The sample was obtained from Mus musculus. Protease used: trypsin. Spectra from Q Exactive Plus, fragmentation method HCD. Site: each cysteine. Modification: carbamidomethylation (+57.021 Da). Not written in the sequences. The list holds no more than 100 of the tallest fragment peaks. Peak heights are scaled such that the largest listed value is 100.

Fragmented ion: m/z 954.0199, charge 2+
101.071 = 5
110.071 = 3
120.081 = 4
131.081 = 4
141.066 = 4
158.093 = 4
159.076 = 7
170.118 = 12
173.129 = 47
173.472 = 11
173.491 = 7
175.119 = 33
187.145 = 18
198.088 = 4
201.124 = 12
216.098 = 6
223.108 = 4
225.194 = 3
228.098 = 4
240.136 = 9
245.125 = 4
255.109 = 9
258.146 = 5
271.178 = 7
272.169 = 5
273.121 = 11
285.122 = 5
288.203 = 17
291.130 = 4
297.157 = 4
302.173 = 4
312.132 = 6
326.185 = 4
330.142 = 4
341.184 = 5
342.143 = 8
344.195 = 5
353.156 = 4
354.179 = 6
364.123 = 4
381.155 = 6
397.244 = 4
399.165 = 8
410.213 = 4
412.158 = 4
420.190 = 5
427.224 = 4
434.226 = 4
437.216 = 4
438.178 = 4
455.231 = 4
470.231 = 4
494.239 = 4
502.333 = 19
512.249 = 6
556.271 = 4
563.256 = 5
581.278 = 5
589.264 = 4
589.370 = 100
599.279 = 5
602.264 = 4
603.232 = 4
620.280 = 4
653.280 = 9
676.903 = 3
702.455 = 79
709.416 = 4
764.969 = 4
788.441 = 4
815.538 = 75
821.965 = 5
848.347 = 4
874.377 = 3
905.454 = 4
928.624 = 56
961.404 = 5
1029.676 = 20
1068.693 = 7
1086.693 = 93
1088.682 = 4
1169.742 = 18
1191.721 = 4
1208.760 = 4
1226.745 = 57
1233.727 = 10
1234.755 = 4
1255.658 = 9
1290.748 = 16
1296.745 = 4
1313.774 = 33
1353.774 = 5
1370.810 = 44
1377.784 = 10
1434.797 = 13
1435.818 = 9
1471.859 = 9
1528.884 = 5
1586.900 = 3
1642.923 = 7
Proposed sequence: SLGGGTGSGM(ox)GTLLISK(hib)IR
Chance of being right: 90%
Modified residues: oxidation on M10 and hydroxyisobutyrylation on K17
Chemical formula: C80H143N23O28S
Share of listed intensity explained: 70%
Neutral mass: 1906.025 Da
Specificity: one end was not made by the enzyme
Matched peaks: 589.370 = y4, 1086.693 = y9, 702.455 = y5, 815.538 = y6, 1226.745 = y11-CH4SO, 928.624 = y7, 173.129 = a2, 1370.810 = y13-CH4SO, 175.119 = y1, 1029.676 = y8, 502.333 = y3, 288.203 = y2, 1290.748 = y11, 1434.797 = y13, 201.124 = b2, 273.121 = int. GGGT, 1377.784 = y12, 1233.727 = y10, 240.136 = b3-H2O, 1471.859 = y14-CH4SO, 1068.693 = y9-H2O, 271.178 = y2-NH3, 159.076 = int. GT, 1642.923 = y17-CH4SO, 354.179 = b5-H2O, 216.098 = int. GGT, 512.249 = b7-H2O, 258.146 = b3, 599.279 = b8-H2O, 1528.884 = y15-CH4SO, 961.404 = b12-H2O, 455.231 = b6-H2O, 198.088 = int. GGT-H2O, 297.157 = b4-H2O, 141.066 = int. GT-H2O, 158.093 = y1-NH3, 131.081 = int. GT-CO, 302.173 = int. SK(hib)